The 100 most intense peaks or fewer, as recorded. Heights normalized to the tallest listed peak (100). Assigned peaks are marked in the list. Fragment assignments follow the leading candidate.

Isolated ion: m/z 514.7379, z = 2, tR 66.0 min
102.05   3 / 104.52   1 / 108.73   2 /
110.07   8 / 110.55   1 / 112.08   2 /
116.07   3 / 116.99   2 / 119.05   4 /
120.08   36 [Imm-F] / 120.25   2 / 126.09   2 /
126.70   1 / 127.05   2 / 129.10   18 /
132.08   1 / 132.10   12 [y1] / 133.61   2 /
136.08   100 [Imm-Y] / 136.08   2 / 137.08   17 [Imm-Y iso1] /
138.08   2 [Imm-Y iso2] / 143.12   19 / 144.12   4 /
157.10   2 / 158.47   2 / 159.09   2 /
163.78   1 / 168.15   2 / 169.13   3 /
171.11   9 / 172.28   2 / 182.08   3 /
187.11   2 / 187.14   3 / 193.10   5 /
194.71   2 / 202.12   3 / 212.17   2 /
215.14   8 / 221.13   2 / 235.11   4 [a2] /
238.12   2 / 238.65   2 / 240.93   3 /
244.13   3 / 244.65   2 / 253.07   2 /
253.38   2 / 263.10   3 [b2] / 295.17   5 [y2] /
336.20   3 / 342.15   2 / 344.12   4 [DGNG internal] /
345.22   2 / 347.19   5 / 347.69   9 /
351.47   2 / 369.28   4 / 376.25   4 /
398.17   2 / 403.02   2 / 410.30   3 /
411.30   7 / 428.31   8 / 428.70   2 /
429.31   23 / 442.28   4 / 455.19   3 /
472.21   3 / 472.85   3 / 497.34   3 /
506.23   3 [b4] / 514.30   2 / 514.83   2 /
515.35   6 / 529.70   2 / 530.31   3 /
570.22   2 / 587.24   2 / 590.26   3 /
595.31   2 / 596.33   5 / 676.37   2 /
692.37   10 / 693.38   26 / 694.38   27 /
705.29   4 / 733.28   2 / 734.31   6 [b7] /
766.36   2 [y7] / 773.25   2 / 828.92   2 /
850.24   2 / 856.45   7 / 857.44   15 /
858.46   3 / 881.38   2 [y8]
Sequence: FDKDGNGYI
Confidence in the match: 0.65
Measured neutral mass: 1027.461 Da

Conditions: The sample material stems from Homo sapiens. Conditions of this sample: material: peripheral blood mononuclear cells; clinical group: acute myeloid leukemia; extract: HLA-bound peptides (immunoprecipitation). Was there a digestion step? No, the peptides were measured without protease treatment. For these spectra the fragmentation method was HCD.